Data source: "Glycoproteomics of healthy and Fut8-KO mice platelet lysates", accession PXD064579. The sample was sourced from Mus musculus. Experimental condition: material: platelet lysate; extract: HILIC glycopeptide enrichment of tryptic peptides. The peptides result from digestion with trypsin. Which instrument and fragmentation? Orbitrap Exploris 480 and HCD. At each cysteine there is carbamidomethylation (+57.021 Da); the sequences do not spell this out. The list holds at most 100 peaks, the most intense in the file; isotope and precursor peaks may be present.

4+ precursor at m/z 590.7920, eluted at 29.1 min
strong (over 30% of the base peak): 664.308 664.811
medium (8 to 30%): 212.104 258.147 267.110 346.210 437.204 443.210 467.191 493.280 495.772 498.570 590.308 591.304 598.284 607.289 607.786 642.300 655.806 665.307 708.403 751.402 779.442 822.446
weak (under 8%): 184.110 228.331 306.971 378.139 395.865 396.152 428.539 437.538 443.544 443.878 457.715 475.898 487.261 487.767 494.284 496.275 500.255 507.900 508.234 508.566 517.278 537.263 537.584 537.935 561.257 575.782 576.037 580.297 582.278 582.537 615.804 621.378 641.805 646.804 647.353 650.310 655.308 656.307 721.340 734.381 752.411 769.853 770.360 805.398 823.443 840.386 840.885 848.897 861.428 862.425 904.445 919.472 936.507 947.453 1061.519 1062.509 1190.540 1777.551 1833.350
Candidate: HEEAPGHRPTTNPNASK[+43.0058]FAQK (90%)
Modifications: carbamylation on K17 | Elemental formula: C100H154N34O33 | Theoretical neutral mass: 2359.1418 Da | Cleavages seen: 12 of 20 | Source protein: Cysteine and glycine-rich protein 1 (Csrp1, P97315)
Marked peaks: 184.11: NP-CO internal | 212.10: NP internal | 258.15: y2-NH3 | 267.11: b2 | 346.21: y3 | 378.14: b3-H2O | 396.15: b3 | 443.21: b12^3 | 443.54: b12^3 iso1 | 443.88: b12^3 iso2 | 457.72: b8^2 | 467.19: b4 | 493.28: y4 | 494.28: y4 iso1 | 517.28: y9^2 | 537.26: b15^3 | 598.28: b11-H2O^2 | 607.29: b11^2 | 607.79: b11^2 iso1 | 615.80: y11-H2O^2 | 647.35: y5-NH3 | 655.31: b12-H2O^2 | 655.81: b12-NH3^2 | 656.31: b12-NH3^2 iso1 | 664.31: b12^2 | 664.81: b12^2 iso1 | 665.31: b12^2 iso2 | 734.38: y6-NH3 | 751.40: y6 | 752.41: y6 iso1 | 769.85: b14^2 | 770.36: b14^2 iso1 | 822.45: y7 | 823.44: y7 iso1 | 840.39: b16-NH3^2 | 840.89: b16-NH3^2 iso1 | 848.90: b16^2 | 919.47: y8-NH3 | 936.51: y8